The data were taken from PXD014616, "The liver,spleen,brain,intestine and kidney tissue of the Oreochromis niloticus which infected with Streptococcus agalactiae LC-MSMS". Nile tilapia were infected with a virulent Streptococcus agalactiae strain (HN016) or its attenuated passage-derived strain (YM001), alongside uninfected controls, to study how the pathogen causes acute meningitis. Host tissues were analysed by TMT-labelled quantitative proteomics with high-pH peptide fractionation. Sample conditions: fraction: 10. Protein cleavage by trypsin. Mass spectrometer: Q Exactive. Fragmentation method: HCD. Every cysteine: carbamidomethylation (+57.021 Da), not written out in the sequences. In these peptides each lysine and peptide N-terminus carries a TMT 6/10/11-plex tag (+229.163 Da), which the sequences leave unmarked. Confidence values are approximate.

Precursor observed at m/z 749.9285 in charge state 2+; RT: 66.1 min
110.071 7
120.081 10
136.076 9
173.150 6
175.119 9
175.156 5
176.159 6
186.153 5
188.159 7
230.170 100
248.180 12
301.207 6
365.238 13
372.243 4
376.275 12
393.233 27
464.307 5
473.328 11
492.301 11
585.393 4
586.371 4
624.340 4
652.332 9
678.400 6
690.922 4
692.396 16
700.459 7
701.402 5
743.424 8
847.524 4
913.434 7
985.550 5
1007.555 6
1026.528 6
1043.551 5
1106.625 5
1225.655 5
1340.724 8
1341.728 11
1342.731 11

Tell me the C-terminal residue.
Proline, written P.

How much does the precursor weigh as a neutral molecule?
By the relation M = (m/z − 1.00728) × 2, M is 1497.842 Da.

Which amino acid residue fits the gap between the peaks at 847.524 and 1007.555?
That is a gap of 160.031, so it matches cysteine (C) with carbamidomethylation (residue mass 160.031).

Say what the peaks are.
- imm F, 120.081
- imm Y, 136.076
- whole tag, 230.170
- a1+, 365.238
- b1+, 393.233
- a2+, 464.307
- y2+, 473.328
- b2+, 492.301
- int GGLK, 585.393
- a3+, 624.340
- b3+, 652.332
- b8++, 692.396
- y5+, 700.459
- y6+, 847.524
- b6+, 913.434
- y7+, 1007.555
- b7+, 1026.528
- y8+, 1106.625

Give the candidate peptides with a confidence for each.
YVCFGGLKP [secure]